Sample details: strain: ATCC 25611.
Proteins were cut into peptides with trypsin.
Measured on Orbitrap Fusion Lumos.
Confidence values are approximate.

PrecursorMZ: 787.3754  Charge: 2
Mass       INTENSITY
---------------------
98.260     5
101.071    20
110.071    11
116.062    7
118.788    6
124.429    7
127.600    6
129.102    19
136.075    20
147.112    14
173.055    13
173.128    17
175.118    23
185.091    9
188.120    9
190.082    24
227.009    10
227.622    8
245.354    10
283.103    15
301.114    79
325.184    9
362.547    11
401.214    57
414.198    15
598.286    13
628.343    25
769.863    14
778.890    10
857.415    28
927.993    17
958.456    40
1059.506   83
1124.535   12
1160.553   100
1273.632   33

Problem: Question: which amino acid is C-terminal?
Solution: That is arginine (R).

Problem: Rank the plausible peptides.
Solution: {"DGQLTTTNDNLPER": "confident"}

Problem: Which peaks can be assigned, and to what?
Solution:
- 101.071: imm(Q)
- 173.055: b2
- 175.118: y1
- 283.103: b3-H2O
- 301.114: b3
- 325.184: int(NLP)
- 401.214: y3
- 414.198: b4
- 598.286: b6-H2O
- 628.343: y5
- 857.415: y7
- 958.456: y8
- 1059.506: y9
- 1160.553: y10
- 1273.632: y11